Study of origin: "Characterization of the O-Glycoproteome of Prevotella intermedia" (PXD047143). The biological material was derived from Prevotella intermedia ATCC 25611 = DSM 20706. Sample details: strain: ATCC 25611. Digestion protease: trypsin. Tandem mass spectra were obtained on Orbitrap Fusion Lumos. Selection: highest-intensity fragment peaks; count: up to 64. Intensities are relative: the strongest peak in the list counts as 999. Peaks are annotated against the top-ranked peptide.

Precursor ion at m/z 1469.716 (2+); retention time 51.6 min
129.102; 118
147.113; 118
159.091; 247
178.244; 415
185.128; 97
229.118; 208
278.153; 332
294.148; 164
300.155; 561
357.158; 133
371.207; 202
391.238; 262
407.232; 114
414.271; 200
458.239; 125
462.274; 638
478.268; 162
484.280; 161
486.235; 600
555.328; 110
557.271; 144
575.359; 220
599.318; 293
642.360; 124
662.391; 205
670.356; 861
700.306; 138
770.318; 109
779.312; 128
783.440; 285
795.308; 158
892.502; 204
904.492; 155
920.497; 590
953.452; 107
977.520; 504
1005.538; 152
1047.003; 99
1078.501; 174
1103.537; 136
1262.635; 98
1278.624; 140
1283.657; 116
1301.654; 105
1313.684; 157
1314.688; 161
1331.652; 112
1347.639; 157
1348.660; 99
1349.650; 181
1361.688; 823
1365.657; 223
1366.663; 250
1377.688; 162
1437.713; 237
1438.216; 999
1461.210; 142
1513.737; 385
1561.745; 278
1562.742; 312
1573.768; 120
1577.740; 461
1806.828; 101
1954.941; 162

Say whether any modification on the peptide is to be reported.
Yes. The peptide carries the following: oxidation on M11.

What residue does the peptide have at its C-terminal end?
Lysine, written K.

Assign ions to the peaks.
- y1-H2O, 129.102
- y1, 147.113
- imm W, 159.091
- internal LA, 185.128
- b2, 229.118
- y2, 278.153
- b3, 300.155
- internal PMQ, 357.158
- internal LAW, 371.207
- y3, 391.238
- a4, 458.239
- y4, 462.274
- b4, 486.235
- y5, 575.359
- b5, 599.318
- a6, 642.360
- y6, 662.391
- b6, 670.356
- internal PMQTNQ, 700.306
- b7, 783.440
- a8, 892.502
- y8, 904.492
- b8, 920.497
- b9, 977.520
- y9, 1005.538
- y20 2+, 1078.501
- b12, 1278.624
- b13-CH4SO, 1301.654
- b13-H2O, 1347.639
- y12, 1361.688
- b13, 1365.657
- b13 isotope, 1366.663
- precursor-CH4SO 2+, 1437.713
- precursor-NH3 2+, 1461.210
- b15-CH4SO, 1513.737
- y14, 1573.768
- b15, 1577.740
- y19-CH4SO, 1954.941

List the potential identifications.
DLAWIALHGPM(ox)GSPDPMQTNQSIAIMK
ID confidence: very strong
Close rivals: none close

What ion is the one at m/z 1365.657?
Ion b13 is the peak at m/z 1365.657: the first 13 residues (DLAWIALHGPMGS), charge 1+.

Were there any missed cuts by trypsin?
Count: 0.